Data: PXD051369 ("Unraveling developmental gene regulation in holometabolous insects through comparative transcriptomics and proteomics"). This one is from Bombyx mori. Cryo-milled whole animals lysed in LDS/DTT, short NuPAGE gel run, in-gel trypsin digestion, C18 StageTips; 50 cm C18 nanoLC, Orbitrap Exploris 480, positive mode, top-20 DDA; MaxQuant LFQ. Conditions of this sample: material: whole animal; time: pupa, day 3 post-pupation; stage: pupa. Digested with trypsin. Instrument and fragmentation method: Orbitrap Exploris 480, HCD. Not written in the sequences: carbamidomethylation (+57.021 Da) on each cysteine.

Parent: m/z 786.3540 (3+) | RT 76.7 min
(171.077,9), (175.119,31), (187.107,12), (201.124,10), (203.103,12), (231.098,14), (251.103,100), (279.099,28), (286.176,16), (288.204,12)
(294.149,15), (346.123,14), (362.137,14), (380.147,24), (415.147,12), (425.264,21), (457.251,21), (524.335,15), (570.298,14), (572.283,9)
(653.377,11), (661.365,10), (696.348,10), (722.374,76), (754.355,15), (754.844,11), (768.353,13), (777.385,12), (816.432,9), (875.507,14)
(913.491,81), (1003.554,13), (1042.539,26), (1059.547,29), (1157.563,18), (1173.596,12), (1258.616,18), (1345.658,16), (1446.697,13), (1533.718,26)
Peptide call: DYTEDSISTSTDEPYEVHLR
How sure: secure, 99%
Modifications: none
Chemical formula: C100H149N25O41
Calculated monoisotopic mass: 2356.0343 Da
Share of listed intensity explained: 62%
Bonds covered: 15 of 19
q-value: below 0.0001
Neutral mass: 2356.040 Da
Matched peaks: 175.119 = y(1); 201.124 = internal SI; 203.103 = internal TE-CO; 231.098 = internal TE; 251.103 = a(2); 279.099 = b(2); 288.204 = y(2); 362.137 = b(3)-H2O; 380.147 = b(3); 425.264 = y(3); 457.251 = y(7) 2+; 524.335 = y(4); 653.377 = y(5); 816.432 = y(6); 913.491 = y(7); 1042.539 = y(8); 1157.563 = y(9); 1258.616 = y(10); 1345.658 = y(11); 1446.697 = y(12); 1533.718 = y(13)